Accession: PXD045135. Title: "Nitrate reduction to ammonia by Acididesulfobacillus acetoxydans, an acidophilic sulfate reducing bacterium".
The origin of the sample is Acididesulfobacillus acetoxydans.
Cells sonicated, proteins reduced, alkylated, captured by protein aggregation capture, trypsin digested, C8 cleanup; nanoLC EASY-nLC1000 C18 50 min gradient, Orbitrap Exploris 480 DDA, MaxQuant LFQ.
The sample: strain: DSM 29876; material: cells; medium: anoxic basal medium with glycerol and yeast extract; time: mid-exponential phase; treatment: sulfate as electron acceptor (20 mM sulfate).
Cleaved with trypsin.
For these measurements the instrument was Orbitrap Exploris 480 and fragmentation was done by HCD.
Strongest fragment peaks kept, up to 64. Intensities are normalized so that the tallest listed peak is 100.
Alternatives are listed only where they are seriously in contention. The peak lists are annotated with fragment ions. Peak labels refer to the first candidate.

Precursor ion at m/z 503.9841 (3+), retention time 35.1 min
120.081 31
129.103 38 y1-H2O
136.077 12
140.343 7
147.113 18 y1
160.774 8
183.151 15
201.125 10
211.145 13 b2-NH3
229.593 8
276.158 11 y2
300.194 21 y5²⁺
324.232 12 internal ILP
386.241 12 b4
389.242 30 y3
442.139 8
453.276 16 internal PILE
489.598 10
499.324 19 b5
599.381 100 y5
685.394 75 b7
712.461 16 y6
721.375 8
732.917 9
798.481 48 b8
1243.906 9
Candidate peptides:
1. KVSAIADILPILEK: 0.99
Explained intensity: 76%
Bonds covered: 8 of 13
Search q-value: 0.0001
Protein match: Chaperonin GroEL (groEL, A0A8S0XW11)
Protein positions: 224-237
Species: Acididesulfobacillus acetoxydans
Precursor neutral mass: 1508.930 Da
Order taken from the database: K1-A4, A6-D7, P10-I11